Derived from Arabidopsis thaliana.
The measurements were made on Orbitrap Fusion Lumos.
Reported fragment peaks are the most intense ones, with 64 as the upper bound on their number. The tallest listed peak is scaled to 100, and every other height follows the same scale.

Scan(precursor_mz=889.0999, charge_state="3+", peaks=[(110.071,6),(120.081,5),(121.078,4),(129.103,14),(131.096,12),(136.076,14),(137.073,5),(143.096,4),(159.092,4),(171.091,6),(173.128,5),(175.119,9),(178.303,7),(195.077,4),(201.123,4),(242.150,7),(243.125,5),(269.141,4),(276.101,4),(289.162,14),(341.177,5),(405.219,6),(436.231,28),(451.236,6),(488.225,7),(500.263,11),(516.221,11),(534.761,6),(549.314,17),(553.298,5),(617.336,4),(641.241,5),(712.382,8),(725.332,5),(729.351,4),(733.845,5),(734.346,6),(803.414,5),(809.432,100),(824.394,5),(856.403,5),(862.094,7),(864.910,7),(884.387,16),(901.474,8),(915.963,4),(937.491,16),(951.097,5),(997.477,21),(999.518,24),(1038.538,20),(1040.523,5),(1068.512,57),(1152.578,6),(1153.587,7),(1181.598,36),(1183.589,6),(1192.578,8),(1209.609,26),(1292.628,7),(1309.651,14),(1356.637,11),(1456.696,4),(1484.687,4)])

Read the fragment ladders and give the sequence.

The 3+ precursor ion, m/z 889.0999, has neutral mass 2664.278 Da.

The y ladder begins at 19.018 (water plus a proton) and is read from the C-terminus:
y1 175.119: +156.101 = R
y2 289.162: +114.043 = N
y3 436.231: +147.069 = F
y4 549.314: +113.083 = L/I
y5 712.382: +163.068 = Y
y6 809.432: +97.050 = P
y7 937.491: +128.059 = Q
y8 1038.538: +101.047 = T
y9 1152.578: +114.040 = N
y10 1209.609: +57.031 = G
y11 1356.637: +147.028 = M(+15.99)
y12 1484.687: +128.050 = Q
Mass difference, last y ion to MH+: 1180.60 = a gap that this step does not resolve

b ions, from the N-terminus, starting at a proton (1.007):
b? 516.221: +515.214 = a gap that this step does not resolve
b? 884.387: +368.166 = a gap that this step does not resolve
b? 997.477: +113.090 = L/I
b? 1068.512: +71.035 = A
b? 1181.598: +113.086 = L/I
b? 1309.651: +128.053 = Q
b? 1456.696: +147.045 = M(+15.99)

Together the steps give [515.214 Da][368.166 Da]LALQM(+15.99)GNTQPYLFNR, with each open stretch written as its mass. Each L may be isoleucine.

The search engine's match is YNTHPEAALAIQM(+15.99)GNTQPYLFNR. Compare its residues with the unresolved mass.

Gap 515.214 -> YNTH (515.213)
Gap 368.166 -> PEAA (368.170)
Total: 2664.275 Da calculated, 2664.278 Da from the precursor.

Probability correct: 0.99
Assigned peaks: 809.432 -> y6, 1068.512 -> b10, 1181.598 -> b11, 436.231 -> y3, 1209.609 -> y10, 997.477 -> b9, 1038.538 -> y8, 549.314 -> y4, 884.387 -> b8, 937.491 -> y7, 136.076 -> imm(Y), 289.162 -> y2, 1309.651 -> b12, 1356.637 -> y11, 516.221 -> b4, 175.119 -> y1, 712.382 -> y5, 1192.578 -> y10-NH3, 1153.587 -> a11, 864.910 -> b16 2+, 488.225 -> a4, 242.150 -> internal IQ, 1292.628 -> b12-NH3, 1152.578 -> y9, 734.346 -> y12-NH3 2+, 110.071 -> imm(H), 534.761 -> b10 2+, 405.219 -> y6 2+, 120.081 -> imm(F), 1040.523 -> a10, 733.845 -> y12-H2O 2+, 553.298 -> internal PEAALA, 856.403 -> b16-NH3 2+, 1484.687 -> y12, 1456.696 -> b13, 276.101 -> internal QM(+15.99)